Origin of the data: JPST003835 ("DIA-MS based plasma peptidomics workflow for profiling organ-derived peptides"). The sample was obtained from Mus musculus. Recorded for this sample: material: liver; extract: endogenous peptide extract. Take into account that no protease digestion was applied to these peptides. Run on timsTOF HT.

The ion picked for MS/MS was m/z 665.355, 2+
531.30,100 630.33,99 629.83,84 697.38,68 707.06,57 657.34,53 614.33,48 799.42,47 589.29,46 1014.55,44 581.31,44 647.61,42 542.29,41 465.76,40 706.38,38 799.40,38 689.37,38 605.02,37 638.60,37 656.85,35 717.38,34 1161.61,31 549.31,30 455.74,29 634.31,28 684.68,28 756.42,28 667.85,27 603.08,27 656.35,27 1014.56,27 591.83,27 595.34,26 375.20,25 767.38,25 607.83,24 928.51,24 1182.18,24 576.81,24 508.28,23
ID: APFSKGQPRGGVE
Estimated confidence: 99%
Chemical formula: C58H92N18O18 | Theoretical neutral mass: 1328.6837 Da | Intensity explained: 41% | Bond coverage: 7 of 12 | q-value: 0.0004 | Source protein: Arginase-1 (Arg1, Q61176) | Position in protein: 13-25 | Protein's organism: Mus musculus | Residues the ladder does not order: S4-K5, G6-Q7, P8-G11
Assigned peaks: 614.33: y6 | 799.40: y8 | 1014.55: y10 | 1161.61: y11 | 581.31: y11(2+) | 629.83: y12(2+) | 531.30: b5 | 542.29: b11(2+) | 591.83: b12(2+) | 455.74: y9-NH3(2+) | 656.35: precursor-H2O(2+) | 656.85: precursor-NH3(2+) | 630.33: y12(2+) isotope